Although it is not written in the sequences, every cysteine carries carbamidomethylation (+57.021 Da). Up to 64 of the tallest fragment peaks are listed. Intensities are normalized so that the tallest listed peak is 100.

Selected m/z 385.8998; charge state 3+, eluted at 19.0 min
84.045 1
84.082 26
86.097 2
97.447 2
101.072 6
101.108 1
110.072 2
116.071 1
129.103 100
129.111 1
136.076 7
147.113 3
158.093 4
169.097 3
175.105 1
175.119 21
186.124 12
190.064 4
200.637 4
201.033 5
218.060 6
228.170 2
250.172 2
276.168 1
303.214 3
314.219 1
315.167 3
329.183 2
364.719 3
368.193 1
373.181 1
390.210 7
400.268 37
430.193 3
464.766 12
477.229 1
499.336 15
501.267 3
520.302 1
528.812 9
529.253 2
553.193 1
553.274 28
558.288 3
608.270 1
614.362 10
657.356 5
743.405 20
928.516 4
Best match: SAPVSSKVPRK - 99%
Modified residues: none
Calculated mass: 1154.6772 Da
Cleavages seen: 5 of 10
From protein: Scm polycomb group protein like 2 (Scml2, B1AVB3)
Observed mass: 1154.678 Da
Order taken from the database: S1-S6
Annotation: imm. K-NH3 (84.082), imm. K (101.108), y1-H2O (129.103), y1 (147.113), y3++ (200.637), y4++ (250.172), y2 (303.214), y5++ (314.219), b7++ (329.183), y3 (400.268), y4 (499.336), b7 (657.356)

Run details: The sample analysed here came from Mus musculus. Recorded for this sample: material: whole brain lysate immunoprecipitate; treatment: control IgG IP; extract: gel plug in-gel tryptic digest. The protease used was trypsin. Instrument = Q Exactive Plus; fragmentation = HCD.